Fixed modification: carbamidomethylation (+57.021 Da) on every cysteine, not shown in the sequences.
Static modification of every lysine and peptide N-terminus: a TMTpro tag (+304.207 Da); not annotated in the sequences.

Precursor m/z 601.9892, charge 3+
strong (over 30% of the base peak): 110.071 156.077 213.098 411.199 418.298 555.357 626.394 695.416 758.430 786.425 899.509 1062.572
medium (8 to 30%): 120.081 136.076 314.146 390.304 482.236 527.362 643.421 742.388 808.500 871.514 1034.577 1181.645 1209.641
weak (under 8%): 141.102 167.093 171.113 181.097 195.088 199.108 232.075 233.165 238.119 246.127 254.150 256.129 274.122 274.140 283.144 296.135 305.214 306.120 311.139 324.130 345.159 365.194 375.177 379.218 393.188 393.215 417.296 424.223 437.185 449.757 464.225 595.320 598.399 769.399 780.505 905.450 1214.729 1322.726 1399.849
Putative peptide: IHACLYFIAPTGH (0.99)
Precursor error: -0.3 ppm
Assigned peaks:
- imm. H, 110.071
- imm. F, 120.081
- imm. Y, 136.076
- y1, 156.077
- internal-PT-CO, 171.113
- internal-PT-H2O, 181.097
- y2-H2O, 195.088
- internal-PT, 199.108
- y2, 213.098
- internal-AC, 232.075
- internal-PTG-H2O, 238.119
- internal-CL-CO, 246.127
- internal-PTG, 256.129
- internal-CL, 274.122
- internal-YF-CO, 283.144
- y3-H2O, 296.135
- whole tag, 305.214
- internal-YF, 311.139
- y3, 314.146
- internal-ACL, 345.159
- a1, 390.304
- y4-H2O, 393.188
- y4, 411.199
- b1, 418.298
- internal-LYF, 424.223
- internal-CLY, 437.185
- y5-H2O, 464.225
- y5, 482.236
- a2, 527.362
- b2, 555.357
- y6, 595.320
- a3, 598.399
- b3, 626.394
- y7, 742.388
- a4, 758.430
- b4, 786.425
- a5, 871.514
- b5, 899.509
- y8, 905.450
- a6, 1034.577
- b6, 1062.572
- a7, 1181.645
- b7, 1209.641
- b8, 1322.726

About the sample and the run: This one is from Rattus norvegicus. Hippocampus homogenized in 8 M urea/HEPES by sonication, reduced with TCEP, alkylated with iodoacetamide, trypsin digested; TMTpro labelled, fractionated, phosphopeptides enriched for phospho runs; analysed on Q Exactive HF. Experimental condition: material: hippocampus; time: aged (70 weeks old at start); tmt mix: ethanol gavage and water gavage rats; fraction: 16. The protein sample was treated with trypsin for digestion. The instrument used was Q Exactive HF.